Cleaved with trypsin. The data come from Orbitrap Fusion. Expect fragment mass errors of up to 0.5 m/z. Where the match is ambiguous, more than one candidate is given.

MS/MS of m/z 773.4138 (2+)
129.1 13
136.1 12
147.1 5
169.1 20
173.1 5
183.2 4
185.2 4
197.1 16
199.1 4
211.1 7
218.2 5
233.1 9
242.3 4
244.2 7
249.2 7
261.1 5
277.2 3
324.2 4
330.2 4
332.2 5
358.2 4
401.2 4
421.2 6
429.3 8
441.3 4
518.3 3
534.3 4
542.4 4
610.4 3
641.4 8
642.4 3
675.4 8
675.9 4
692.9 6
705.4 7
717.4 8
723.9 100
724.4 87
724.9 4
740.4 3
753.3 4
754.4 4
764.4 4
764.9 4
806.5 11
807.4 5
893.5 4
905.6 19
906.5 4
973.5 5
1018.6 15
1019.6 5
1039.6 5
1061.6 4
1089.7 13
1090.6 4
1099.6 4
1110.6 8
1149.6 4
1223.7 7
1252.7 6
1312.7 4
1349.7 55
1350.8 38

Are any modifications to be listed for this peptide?
Nope.

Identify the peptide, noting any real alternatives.
VPPYALVTSAEEAAK [99%]

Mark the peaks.
129.1 y1-H2O; 136.1 imm(Y); 147.1 y1; 169.1 a2; 197.1 b2; 218.2 y2; 277.2 b3-NH3; 401.2 y4-NH3; 429.3 a4; 641.4 b6; 642.4 b6+i; 675.4 y13(2+); 705.4 y7; 723.9 y14(2+); 740.4 b7; 806.5 y8; 807.4 y8+i; 905.6 y9; 906.5 y9+i; 1018.6 y10; 1019.6 y10+i; 1089.7 y11; 1090.6 y11+i; 1110.6 b11-H2O; 1252.7 y12; 1349.7 y13; 1350.8 y13+i

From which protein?
3-hydroxypropionate--CoA ligase [ADP-forming] (Nmar_1309, A9A2G6), residues 35 to 49.

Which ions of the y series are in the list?
y1, y2, y7, y8, y9, y10, y11, y12, y13 and y14.

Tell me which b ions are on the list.
b2, b6 and b7.

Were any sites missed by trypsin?
No missed cleavages.